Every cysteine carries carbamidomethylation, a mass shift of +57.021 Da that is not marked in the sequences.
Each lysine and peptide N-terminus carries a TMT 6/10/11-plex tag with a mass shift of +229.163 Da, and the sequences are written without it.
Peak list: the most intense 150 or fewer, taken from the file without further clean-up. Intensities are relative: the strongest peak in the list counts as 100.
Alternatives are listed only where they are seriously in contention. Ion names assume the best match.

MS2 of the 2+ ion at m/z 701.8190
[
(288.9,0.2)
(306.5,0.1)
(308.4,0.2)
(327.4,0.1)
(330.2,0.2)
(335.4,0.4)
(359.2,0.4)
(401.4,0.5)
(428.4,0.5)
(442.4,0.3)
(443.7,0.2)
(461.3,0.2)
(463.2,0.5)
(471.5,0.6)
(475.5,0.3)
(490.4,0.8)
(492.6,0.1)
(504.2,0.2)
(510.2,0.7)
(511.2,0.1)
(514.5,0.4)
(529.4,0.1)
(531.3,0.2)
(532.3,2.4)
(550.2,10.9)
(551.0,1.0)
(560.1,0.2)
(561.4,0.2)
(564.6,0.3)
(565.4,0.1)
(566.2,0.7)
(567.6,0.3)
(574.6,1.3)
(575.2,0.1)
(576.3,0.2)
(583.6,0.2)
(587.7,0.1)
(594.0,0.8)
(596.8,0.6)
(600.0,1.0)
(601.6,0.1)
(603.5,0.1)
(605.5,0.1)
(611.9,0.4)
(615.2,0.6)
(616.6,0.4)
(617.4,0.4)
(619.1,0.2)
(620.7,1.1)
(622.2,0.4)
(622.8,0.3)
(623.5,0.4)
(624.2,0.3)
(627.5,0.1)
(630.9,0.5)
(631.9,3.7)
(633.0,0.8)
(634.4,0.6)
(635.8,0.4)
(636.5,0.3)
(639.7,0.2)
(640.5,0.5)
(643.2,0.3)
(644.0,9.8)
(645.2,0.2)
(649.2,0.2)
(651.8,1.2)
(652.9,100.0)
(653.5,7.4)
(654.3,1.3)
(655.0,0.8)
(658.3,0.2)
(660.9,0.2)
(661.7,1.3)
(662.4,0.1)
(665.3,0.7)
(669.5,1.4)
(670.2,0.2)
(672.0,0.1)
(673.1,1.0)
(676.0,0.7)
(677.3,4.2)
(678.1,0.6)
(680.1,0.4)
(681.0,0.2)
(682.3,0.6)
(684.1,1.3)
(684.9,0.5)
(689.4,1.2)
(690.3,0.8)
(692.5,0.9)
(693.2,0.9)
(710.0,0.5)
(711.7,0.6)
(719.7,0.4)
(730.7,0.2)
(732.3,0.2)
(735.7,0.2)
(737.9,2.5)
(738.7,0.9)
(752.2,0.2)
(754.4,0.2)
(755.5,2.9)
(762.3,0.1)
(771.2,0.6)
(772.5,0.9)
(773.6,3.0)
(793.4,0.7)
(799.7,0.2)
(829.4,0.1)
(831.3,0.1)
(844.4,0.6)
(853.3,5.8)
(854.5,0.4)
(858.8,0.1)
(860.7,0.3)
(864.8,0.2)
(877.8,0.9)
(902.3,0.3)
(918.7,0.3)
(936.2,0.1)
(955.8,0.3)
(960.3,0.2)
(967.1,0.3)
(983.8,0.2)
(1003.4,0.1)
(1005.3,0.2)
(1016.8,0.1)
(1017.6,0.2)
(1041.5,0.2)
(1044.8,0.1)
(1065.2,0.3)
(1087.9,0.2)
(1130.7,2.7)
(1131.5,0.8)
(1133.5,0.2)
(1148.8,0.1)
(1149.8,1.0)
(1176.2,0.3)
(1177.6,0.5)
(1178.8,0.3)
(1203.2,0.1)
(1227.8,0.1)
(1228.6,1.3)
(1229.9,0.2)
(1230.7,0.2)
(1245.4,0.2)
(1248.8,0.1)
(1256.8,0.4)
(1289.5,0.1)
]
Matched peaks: 532.3 y_4-H2O+, 550.2 y_4+, 551.0 y_4+ isotope, 652.9 precursor-H3PO4++, 755.5 b_5-H3PO4+, 853.3 b_5+, 854.5 b_5+ isotope, 1130.7 b_8-H3PO4+, 1131.5 b_8-H3PO4+ isotope
Peptide candidates: {"GRS(ph)QDYPDR": 0.90}
Modified residues: phosphorylation on S3; Chemical formula: C52[13C]4H89N17[15N]O22P; Calculated mass: 1401.6241 Da; Precursor mass error: -0.5 ppm; Bond coverage: 1 of 8; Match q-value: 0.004; Taxon: Mus musculus; Neutral mass: 1401.623 Da

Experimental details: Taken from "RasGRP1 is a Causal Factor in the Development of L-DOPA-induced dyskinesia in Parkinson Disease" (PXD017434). Biological source: Mus musculus. Conditions of this sample: material: striatum; treatment: L-DOPA; extract: phosphopeptide enrichment (Fe-NTA). The enzyme used for digestion was trypsin. Measured on Orbitrap Fusion (CID). Expect fragment mass errors of up to 0.5 m/z.